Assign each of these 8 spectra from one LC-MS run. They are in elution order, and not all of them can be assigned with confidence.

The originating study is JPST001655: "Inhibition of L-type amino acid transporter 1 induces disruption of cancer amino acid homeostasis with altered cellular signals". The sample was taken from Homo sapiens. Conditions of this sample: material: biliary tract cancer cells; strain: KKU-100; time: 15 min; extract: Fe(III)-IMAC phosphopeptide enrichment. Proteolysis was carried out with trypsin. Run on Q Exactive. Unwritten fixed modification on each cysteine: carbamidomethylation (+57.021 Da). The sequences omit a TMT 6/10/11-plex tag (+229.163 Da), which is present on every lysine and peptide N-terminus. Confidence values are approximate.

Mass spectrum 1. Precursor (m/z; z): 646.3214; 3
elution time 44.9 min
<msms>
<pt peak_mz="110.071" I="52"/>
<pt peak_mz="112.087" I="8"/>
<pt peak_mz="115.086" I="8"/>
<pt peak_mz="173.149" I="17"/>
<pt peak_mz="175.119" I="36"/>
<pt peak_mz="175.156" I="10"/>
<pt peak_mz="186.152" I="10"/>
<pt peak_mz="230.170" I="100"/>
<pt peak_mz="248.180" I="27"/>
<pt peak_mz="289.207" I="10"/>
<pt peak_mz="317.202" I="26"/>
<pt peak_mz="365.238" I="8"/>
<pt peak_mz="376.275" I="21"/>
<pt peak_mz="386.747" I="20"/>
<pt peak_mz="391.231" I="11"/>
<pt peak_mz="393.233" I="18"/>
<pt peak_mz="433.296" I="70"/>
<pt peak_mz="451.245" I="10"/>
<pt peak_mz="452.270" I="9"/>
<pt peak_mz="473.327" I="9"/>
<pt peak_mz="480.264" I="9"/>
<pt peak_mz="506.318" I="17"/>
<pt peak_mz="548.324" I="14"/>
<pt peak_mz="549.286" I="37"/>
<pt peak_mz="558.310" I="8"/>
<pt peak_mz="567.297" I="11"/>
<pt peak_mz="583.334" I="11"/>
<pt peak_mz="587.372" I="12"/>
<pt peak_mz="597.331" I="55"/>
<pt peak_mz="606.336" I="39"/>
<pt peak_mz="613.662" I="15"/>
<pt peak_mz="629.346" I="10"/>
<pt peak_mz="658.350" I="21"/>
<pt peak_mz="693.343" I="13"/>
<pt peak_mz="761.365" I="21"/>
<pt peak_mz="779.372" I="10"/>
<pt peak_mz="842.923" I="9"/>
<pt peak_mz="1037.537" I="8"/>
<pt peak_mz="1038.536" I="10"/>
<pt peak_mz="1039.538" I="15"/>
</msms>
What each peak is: 175.12 y1, 658.35 y6, 451.25 y8^2+, 393.23 b1, 506.32 b2, 365.24 a1, 613.66 precursor-98^3+, 110.07 immonium H, 112.09 immonium R-17, 230.17 cleaved tag
Proposed peptide: YLHS(ph)PESRPVTGER 0.90
Error: +0.9 ppm
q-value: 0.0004

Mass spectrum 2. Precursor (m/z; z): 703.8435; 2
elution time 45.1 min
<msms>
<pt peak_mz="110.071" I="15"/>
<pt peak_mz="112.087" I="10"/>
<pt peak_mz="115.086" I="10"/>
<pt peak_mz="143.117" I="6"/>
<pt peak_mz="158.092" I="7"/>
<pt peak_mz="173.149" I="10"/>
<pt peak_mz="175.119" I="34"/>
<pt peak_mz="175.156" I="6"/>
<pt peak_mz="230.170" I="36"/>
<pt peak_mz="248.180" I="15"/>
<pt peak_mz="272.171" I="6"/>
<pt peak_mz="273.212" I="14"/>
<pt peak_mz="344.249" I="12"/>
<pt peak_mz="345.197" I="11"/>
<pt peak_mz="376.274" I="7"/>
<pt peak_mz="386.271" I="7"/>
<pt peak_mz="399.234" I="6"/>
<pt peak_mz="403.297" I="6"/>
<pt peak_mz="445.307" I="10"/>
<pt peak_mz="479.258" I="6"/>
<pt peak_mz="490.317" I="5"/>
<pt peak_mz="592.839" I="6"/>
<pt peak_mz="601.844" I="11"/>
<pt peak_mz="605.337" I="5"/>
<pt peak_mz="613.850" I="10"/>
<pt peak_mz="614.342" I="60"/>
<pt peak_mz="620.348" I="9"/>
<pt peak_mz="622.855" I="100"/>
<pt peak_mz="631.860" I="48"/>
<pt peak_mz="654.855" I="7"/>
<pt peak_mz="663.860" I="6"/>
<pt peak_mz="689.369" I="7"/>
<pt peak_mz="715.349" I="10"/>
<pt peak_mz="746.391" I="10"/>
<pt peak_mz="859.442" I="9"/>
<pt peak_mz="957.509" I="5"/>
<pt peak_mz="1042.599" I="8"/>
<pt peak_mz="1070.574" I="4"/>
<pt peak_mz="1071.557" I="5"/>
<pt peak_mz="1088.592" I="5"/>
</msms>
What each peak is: 175.12 y1, 386.27 b1, 620.35 b3, 158.09 y1-17, 345.20 y6-98^2+, 689.37 b4-98, 445.31 a2, 654.86 precursor-98^2+, 112.09 immonium R-17, 230.17 cleaved tag
Proposed peptide: RSM(ox)S(ph)FQGIR 0.75; alternatively RS(ph)M(ox)SFQGIR 0.20

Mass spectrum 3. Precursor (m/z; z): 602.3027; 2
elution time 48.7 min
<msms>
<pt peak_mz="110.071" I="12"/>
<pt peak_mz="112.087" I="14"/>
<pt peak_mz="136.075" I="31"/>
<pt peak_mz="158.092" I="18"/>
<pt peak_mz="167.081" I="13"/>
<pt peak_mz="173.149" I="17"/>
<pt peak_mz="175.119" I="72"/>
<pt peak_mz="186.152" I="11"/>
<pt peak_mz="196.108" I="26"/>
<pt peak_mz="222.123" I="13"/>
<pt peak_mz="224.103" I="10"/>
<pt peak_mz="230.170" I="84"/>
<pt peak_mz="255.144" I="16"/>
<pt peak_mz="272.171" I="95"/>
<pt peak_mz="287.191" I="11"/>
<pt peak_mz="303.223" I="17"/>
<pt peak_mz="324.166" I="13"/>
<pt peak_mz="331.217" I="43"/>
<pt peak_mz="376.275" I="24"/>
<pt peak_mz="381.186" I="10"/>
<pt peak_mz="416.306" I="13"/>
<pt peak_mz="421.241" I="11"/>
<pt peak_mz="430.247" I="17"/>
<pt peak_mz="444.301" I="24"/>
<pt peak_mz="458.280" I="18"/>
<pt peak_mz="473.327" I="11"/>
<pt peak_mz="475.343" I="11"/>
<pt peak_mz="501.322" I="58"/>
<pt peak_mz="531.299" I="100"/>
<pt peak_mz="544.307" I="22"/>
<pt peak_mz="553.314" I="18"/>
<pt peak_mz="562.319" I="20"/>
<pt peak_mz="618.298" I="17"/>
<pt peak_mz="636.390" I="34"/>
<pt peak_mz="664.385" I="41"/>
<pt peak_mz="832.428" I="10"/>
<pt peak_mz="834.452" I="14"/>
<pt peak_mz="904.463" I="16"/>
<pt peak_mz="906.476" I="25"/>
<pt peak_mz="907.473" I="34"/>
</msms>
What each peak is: 175.12 y1, 272.17 y2, 331.22 b1, 444.30 b2, 501.32 b3, 664.39 b4, 158.09 y1-17, 255.14 y2-17, 834.45 b6-98, 303.22 a1, 416.31 a2, 473.33 a3, 636.39 a4, 553.31 precursor-98^2+, 112.09 immonium R-17, 136.08 immonium Y, 230.17 cleaved tag
Proposed peptide: TIGYTS(ph)PR 0.98
Error: +0.7 ppm
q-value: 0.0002

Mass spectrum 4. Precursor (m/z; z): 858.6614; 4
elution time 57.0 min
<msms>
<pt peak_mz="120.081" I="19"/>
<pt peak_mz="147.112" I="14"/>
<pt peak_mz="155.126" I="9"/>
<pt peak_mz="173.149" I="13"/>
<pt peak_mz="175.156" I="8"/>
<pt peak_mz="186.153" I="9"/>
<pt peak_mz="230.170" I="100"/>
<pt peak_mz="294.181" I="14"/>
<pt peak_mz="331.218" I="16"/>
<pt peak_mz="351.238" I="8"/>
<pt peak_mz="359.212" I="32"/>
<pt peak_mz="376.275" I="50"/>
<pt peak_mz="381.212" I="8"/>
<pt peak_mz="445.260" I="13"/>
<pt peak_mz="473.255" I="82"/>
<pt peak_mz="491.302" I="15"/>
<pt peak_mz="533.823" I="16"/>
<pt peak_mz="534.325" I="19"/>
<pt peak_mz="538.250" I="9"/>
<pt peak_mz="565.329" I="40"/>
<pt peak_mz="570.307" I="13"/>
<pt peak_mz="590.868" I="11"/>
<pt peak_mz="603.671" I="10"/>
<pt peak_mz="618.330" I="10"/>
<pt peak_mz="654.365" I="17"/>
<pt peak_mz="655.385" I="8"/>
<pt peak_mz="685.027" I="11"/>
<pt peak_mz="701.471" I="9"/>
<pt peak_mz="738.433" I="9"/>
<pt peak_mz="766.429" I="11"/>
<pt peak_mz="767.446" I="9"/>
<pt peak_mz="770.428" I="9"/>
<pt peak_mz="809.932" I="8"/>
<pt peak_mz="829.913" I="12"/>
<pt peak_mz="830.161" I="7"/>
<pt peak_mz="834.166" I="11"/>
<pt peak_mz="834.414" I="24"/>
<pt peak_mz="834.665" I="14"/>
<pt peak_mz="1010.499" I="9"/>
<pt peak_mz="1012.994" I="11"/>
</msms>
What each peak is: 376.28 y1, 491.30 y2, 654.37 y3, 767.45 y4, 565.33 y10^3+, 603.67 y11^3+, 685.03 y13^3+, 359.21 b1, 473.26 b2, 570.31 b3, 766.43 b5, 1010.50 b7, 331.22 a1, 445.26 a2, 738.43 a5, 834.17 precursor-98^4+, 294.18 PPV internal, 538.25 PPVED internal, 230.17 cleaved tag, 834.41 precursor-98^4+ isotope, 834.67 precursor-98^4+ 2nd isotope
Proposed peptide: ENPPVEDSS(ph)DEDDKRNQGNLYDK 0.50; alternatively ENPPVEDS(ph)SDEDDKRNQGNLYDK 0.45

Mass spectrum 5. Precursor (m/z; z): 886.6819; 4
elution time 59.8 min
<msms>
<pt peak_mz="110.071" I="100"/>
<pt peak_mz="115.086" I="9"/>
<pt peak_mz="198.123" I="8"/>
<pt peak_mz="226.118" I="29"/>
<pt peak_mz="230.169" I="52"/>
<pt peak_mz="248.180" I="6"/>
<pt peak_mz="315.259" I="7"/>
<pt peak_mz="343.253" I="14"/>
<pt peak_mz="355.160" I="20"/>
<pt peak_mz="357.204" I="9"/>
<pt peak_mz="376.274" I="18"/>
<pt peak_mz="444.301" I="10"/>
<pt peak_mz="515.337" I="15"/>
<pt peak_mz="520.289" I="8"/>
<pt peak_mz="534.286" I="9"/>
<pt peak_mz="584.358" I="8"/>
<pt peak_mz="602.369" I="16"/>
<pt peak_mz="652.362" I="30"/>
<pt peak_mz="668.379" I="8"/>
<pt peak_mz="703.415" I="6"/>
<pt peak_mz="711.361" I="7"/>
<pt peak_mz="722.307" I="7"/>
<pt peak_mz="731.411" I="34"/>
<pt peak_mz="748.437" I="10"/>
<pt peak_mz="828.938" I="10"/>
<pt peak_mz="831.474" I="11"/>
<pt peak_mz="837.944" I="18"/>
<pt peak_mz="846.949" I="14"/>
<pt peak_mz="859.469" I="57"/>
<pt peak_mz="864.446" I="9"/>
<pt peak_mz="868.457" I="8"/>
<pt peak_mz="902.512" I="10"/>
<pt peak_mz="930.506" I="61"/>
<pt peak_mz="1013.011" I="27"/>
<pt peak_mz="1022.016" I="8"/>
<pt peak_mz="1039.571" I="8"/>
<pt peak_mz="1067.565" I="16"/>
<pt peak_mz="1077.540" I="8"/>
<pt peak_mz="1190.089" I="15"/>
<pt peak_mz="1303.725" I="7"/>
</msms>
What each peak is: 376.27 y1, 668.38 y3, 868.46 y5, 343.25 b1, 444.30 b2, 515.34 b3, 602.37 b4, 731.41 b5, 859.47 b6, 930.51 b7, 1067.57 b8, 534.29 b8^2+, 711.36 b11^2+, 1303.73 y9-98, 652.36 y9-98^2+, 864.45 y13-98^2+, 1013.01 y16-98^2+, 1077.54 y17-98^2+, 584.36 b4-18, 315.26 a1, 703.42 a5, 831.47 a6, 902.51 a7, 1039.57 a8, 198.12 PQ-28 internal, 226.12 PQ internal, 355.16 PQE internal, 110.07 immonium H, 230.17 cleaved tag
Proposed peptide: LTASEQAHPQEPAESAHEPRLS(ph)AEYEK 0.95
Error: -2.8 ppm

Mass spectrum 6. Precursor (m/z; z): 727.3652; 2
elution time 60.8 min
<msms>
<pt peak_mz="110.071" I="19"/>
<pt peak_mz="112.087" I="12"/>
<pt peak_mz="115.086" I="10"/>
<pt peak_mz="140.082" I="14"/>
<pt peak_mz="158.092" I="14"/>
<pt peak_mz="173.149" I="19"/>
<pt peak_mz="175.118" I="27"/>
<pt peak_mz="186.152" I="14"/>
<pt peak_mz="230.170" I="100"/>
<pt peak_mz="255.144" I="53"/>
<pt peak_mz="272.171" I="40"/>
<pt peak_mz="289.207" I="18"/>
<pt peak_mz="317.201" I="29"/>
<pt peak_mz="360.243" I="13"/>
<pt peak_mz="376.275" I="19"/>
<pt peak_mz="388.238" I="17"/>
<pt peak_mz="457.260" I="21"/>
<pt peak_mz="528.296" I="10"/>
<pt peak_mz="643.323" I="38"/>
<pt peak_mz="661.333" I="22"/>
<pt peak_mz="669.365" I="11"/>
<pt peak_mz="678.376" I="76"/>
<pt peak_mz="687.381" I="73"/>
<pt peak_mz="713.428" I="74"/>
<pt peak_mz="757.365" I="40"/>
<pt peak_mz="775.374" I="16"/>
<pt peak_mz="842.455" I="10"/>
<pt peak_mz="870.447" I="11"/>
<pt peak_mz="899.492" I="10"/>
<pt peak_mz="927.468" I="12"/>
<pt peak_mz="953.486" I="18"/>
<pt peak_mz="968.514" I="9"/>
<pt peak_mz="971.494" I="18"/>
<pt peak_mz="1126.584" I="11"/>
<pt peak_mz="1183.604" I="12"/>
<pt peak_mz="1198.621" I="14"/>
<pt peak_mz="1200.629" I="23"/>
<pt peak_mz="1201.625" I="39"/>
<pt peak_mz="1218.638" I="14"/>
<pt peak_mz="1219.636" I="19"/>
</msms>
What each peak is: 175.12 y1, 272.17 y2, 713.43 y6, 899.49 y8, 317.20 b1, 388.24 b2, 158.09 y1-17, 255.14 y2-17, 968.51 y9-98, 457.26 b3-98, 528.30 b4-98, 643.32 b5-98, 757.37 b6-98, 870.45 b7-98, 971.49 b8-98, 289.21 a1, 360.24 a2, 678.38 precursor-98^2+, 112.09 immonium R-17, 230.17 cleaved tag
Proposed peptide: SAS(ph)ADNLTLPR 0.99
Error: -1.2 ppm

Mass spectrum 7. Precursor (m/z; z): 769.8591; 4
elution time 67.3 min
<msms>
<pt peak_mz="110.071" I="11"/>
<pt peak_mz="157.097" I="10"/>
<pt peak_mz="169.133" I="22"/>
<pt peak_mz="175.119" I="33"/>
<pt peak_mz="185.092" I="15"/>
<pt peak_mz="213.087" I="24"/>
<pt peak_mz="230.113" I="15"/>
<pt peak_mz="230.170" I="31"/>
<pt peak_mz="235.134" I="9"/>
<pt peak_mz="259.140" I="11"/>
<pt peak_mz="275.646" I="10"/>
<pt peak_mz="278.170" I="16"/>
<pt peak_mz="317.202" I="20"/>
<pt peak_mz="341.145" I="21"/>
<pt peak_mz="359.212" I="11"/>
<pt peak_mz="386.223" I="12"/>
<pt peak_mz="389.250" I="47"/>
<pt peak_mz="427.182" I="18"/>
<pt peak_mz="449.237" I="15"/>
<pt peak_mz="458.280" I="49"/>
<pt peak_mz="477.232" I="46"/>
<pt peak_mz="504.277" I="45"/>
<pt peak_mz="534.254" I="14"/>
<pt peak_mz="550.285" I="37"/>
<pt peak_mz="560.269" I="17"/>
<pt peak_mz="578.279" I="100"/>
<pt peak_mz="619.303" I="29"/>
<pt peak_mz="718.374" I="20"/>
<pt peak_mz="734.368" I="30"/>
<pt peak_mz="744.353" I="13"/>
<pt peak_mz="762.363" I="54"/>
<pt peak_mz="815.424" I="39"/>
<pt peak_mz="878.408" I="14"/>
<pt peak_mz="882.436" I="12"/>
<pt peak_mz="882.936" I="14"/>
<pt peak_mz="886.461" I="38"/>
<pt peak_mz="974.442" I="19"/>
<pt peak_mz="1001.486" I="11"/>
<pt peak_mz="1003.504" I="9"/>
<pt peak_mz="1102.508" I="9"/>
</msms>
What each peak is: 175.12 y1, 389.25 y3, 504.28 y4, 619.30 y5, 718.37 y6, 815.42 y7, 886.46 y8, 1001.49 y9, 317.20 b1, 477.23 b2, 578.28 b3, 762.36 b5, 974.44 b7, 1102.51 b8, 259.14 y2-17, 882.44 y16-98^2+, 560.27 b3-18, 744.35 b5-18, 449.24 a2, 550.29 a3, 734.37 a5, 157.10 PS-28 internal, 185.09 PS internal, 213.09 PD internal, 341.15 PDQ internal, 427.18 PVDD internal, 110.07 immonium H, 230.17 cleaved tag, 882.94 y16-98^2+ isotope
Proposed peptide: SCTPSPDQISHRAS(ph)LEDAPVDDLTR 0.50; alternatively SCTPSPDQIS(ph)HRASLEDAPVDDLTR 0.45

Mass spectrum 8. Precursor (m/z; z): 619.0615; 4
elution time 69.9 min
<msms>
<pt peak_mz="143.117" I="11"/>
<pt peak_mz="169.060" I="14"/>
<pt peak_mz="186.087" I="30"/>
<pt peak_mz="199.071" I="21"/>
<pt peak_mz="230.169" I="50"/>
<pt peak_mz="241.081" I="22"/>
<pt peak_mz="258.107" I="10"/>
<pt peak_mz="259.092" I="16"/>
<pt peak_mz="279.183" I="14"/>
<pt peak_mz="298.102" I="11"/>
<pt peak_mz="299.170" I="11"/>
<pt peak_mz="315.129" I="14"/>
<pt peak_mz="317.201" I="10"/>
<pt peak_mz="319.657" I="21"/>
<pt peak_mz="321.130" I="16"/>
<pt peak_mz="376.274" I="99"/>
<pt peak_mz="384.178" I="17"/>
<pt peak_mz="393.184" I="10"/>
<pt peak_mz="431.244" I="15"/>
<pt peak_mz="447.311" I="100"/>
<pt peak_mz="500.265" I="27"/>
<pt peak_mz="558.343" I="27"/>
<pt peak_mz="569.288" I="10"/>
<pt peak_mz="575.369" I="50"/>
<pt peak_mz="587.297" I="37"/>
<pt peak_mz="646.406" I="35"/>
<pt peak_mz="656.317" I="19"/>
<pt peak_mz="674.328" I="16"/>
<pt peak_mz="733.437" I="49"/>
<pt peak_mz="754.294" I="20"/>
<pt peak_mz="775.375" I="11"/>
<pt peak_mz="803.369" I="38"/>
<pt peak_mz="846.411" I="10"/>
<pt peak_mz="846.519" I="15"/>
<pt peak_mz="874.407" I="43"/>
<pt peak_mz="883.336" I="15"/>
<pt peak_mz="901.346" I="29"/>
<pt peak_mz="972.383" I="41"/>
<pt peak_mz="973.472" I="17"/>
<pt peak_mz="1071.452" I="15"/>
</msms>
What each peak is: 376.27 y1, 447.31 y2, 575.37 y3, 646.41 y4, 733.44 y5, 846.52 y6, 317.20 b1, 431.24 b2, 901.35 b6, 972.38 b7, 1071.45 b8, 558.34 y3-17, 500.27 b3-98, 587.30 b4-98, 674.33 b5-98, 754.29 b5-18, 803.37 b6-98, 883.34 b6-18, 874.41 b7-98, 973.47 b8-98, 186.09 GQ internal, 241.08 EE-18 internal, 258.11 QE internal, 259.09 EE internal, 299.17 LGQ internal, 315.13 GQE internal, 230.17 cleaved tag
Proposed peptide: SNS(ph)SSEAVLGQEELSAQAK 0.90; alternatively SNSS(ph)SEAVLGQEELSAQAK 0.05
Error: +0.7 ppm
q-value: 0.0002